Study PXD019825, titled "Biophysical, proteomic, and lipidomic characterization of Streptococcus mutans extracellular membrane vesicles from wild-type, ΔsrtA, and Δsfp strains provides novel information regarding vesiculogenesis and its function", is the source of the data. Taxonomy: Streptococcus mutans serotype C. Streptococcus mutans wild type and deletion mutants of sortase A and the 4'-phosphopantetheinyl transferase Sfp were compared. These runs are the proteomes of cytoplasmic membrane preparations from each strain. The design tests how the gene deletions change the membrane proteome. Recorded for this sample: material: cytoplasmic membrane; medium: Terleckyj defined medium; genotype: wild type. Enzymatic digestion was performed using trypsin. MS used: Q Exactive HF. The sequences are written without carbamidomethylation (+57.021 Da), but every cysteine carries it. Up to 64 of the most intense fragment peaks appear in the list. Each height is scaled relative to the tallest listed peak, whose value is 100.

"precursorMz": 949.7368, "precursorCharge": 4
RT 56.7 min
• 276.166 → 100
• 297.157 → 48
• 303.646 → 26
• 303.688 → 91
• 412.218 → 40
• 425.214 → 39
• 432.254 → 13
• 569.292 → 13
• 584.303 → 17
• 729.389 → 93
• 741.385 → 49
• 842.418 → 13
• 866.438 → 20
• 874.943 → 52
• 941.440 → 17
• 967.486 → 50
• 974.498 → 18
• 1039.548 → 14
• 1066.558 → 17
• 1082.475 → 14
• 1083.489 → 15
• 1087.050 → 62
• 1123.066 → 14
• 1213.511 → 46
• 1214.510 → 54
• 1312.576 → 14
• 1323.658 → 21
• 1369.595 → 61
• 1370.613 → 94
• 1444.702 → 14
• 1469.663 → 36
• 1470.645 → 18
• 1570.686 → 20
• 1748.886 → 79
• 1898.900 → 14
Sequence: LNQKEQPTVEAAATAAPQAQPQTVEQVTHPAAVDTR
Confidence in the match: 0.90
Alternative assignments: none
Mods: none
Chemical formula: C161H263N49O57
Mass error: -0.2 ppm
Explained intensity: 52%
Bonds covered: 11 of 35
Protein: Translation initiation factor IF-2 (infB, Q8DVP9)
Protein positions: 224-259
Residues whose order the peaks leave open: L1-Q6, P7-E10, A11-A16, P17-Q18, A19-Q20, P21-V24, E25-Q26, P30-D34, T35-R36
Fragment matches: 276.17 is y2+, 729.39 is y7+, 1748.89 is y16+, 1087.05 is y20++, 874.94 is y16++, 967.49 is y9+, 741.39 is b6+, 297.16 is internal APQ, 425.21 is y8-NH3++, 1323.66 is y12+, 866.44 is y8+, 974.50 is y18++, 1066.56 is y10+, 584.30 is b10++, 569.29 is internal PTVEAA